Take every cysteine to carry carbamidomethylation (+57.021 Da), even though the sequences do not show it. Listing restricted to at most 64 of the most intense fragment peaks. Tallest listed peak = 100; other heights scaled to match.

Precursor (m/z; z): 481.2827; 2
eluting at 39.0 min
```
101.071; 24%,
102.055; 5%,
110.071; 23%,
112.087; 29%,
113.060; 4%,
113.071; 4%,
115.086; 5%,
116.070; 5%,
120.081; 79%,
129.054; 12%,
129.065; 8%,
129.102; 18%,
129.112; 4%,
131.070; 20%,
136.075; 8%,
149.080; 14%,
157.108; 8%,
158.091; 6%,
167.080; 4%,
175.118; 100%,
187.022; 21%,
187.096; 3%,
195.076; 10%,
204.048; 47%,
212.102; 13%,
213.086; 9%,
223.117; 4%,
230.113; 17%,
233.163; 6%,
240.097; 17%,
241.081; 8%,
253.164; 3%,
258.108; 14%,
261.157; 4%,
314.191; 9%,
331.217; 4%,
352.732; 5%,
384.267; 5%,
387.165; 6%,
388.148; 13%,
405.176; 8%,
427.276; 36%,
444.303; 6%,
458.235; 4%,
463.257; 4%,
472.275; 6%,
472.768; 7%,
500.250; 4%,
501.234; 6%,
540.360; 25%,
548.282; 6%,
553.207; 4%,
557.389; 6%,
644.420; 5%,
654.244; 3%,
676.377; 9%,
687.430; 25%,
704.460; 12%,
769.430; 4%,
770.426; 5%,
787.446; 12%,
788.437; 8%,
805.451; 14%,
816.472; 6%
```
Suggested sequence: QEFLLRR, 0.99
PTMs: none; Monoisotopic mass: 960.5505 Da; Explained intensity: 64%; Backbone bonds with an ion: 5 of 6; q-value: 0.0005; Species: Homo sapiens; Neutral mass: 960.551 Da; Order not fixed by the main ion series: Q1-E2
What each peak is: a1 = 101.071 | imm E = 102.055 | imm R-NH3 = 112.087 | imm F = 120.081 | imm R = 129.112 | y1-H2O = 157.108 | y1-NH3 = 158.091 | y1 = 175.118 | a2 = 230.113 | internal FL-CO = 233.163 | b2-H2O = 240.097 | b2-NH3 = 241.081 | b2 = 258.108 | internal FL = 261.157 | y2-NH3 = 314.191 | y2 = 331.217 | y5(2+) = 352.732 | b3-H2O = 387.165 | b3-NH3 = 388.148 | b3 = 405.176 | y3-NH3 = 427.276 | y3 = 444.303 | precursor-H2O(2+) = 472.275 | precursor-NH3(2+) = 472.768 | b4-H2O = 500.250 | b4-NH3 = 501.234 | y4-NH3 = 540.360 | y4 = 557.389 | y5-NH3 = 687.430 | y5 = 704.460 | b6-H2O = 769.430 | b6-NH3 = 770.426 | b6 = 787.446 | y6-NH3 = 816.472

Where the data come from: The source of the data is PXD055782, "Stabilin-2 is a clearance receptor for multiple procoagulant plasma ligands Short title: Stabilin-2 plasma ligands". The sample was prepared from Homo sapiens. Conditions of this sample: material: cultured cells incubated with human plasma; treatment: human plasma and biotin (TurboID proximity labeling); extract: streptavidin pull-down of biotinylated proteins. Proteolysis was carried out with trypsin. Acquisition: HCD on Q Exactive.